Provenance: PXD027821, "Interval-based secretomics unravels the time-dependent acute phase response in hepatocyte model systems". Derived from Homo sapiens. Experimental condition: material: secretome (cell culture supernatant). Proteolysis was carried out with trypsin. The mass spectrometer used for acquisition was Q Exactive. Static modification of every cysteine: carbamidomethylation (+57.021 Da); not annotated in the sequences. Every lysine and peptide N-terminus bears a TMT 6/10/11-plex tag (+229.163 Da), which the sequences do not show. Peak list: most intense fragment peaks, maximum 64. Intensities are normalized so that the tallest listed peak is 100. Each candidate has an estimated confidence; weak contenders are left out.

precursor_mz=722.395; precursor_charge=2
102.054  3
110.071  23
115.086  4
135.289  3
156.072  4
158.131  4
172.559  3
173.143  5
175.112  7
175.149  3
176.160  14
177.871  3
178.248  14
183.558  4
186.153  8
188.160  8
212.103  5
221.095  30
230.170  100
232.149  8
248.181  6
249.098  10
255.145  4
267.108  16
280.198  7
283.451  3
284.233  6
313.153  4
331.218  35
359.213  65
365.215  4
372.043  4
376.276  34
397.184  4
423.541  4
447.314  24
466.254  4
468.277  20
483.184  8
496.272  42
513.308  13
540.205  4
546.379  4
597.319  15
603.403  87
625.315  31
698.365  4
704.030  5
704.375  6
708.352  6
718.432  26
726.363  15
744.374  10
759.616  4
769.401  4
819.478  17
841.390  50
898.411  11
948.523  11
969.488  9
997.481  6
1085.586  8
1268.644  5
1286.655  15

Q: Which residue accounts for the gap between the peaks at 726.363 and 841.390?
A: The gap is 115.027, which matches asparagine (N) with deamidation, residue mass 115.027.

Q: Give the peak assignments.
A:
376.276	y1+ +K
447.314	y2+ +A
546.379	y3+ +V
603.403	y4+ +G
718.432	y5+ +N(deam)
819.478	y6+ +T
948.523	y7+ +E
1085.586	y8+ +H
359.213	b1+ +E
496.272	b2+ +H
625.315	b3+ +E
726.363	b4+ +T
841.390	b5+ +N(deam)
898.411	b6+ +G
997.481	b7+ +V
466.254	y7-NH3++
708.352	b4-H2O+
331.218	a1+
468.277	a2+
597.319	a3+
698.365	a4+
969.488	a7+
249.098	int HE-H2O
267.108	int HE
483.184	int HETN(deam)
102.054	immonium E
110.071	immonium H
230.170	tag ion

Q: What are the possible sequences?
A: EHETN(deam)GVAK
Confidence: 99%
Close rivals: none

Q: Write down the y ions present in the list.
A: y1, y2, y3, y4, y5, y6, y7 and y8.

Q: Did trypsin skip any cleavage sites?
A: Missed cleavages: none.